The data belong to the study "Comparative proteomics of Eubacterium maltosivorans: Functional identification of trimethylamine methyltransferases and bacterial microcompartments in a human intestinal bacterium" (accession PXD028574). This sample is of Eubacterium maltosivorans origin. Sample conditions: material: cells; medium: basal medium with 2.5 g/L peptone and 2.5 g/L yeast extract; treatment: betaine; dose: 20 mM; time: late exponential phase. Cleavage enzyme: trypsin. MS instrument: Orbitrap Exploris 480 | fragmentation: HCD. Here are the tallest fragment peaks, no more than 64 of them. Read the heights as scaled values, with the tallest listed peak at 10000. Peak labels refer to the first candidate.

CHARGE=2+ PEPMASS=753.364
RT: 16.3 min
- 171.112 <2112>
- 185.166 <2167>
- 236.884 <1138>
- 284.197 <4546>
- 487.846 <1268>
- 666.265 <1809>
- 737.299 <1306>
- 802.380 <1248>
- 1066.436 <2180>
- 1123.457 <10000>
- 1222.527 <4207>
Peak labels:
| m/z | ion |
|---|---|
| 666.265 | y5 |
| 737.299 | y6 +A |
| 1066.436 | y10 |
| 1123.457 | y11 +G |
| 1222.527 | y12 +V |
| 171.112 | b2 +VA |
| 284.197 | b3 +I |
Candidate: VAIVGGGNTAMDAC[Propionamide]R (prob. 35%)
Precursor neutral mass: 1504.713 Da